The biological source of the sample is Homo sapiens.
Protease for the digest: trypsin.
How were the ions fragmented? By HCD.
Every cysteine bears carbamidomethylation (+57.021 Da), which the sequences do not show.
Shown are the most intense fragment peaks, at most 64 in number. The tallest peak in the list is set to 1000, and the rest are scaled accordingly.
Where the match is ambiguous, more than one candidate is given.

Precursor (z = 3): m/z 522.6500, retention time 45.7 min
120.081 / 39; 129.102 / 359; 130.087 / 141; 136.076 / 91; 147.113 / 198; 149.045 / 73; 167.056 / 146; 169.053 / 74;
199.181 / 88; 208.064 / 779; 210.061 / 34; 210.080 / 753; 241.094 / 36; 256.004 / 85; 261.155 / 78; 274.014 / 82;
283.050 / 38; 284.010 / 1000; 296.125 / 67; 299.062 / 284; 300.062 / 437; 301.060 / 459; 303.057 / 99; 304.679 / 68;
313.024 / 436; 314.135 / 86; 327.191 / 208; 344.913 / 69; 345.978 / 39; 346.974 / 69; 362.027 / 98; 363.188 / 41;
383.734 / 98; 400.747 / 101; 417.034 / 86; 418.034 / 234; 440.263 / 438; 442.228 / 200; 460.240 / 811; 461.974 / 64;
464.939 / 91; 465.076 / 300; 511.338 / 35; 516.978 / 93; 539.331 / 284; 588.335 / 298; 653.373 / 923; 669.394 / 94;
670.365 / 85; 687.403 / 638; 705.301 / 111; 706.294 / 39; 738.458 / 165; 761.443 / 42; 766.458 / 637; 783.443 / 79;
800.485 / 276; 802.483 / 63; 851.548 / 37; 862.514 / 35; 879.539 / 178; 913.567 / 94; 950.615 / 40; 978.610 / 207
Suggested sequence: (ac)-RLQVNLLVKPSEK
P(correct): 0.99
Modifications: acetylation on the N-terminus
Chemical formula: C70H124N20O20
Calculated mass: 1564.9301 Da
Error: -1.2 ppm
Intensity explained: 51%
Bond coverage: 9 of 12
Precursor neutral mass: 1564.928 Da
Assignments: 129.10 = y_1-H2O | 130.09 = y_1-NH3 | 147.11 = y_1 | 296.13 = internal-PSE-H2O | 314.14 = internal-PSE | 327.19 = b_5++ | 363.19 = y_3 | 383.73 = b_6++ | 400.75 = y_7++ | 440.26 = b_3 | 442.23 = y_4-H2O | 460.24 = y_4 | 511.34 = a_4 | 516.98 = precursor-NH3+++ | 539.33 = b_4 | 588.34 = y_5 | 653.37 = b_5 | 669.39 = y_6-H2O | 687.40 = y_6 | 738.46 = a_6 | 766.46 = b_6 | 800.49 = y_7 | 851.55 = a_7 | 862.51 = b_7-NH3 | 879.54 = b_7 | 913.57 = y_8 | 950.62 = a_8 | 978.61 = b_8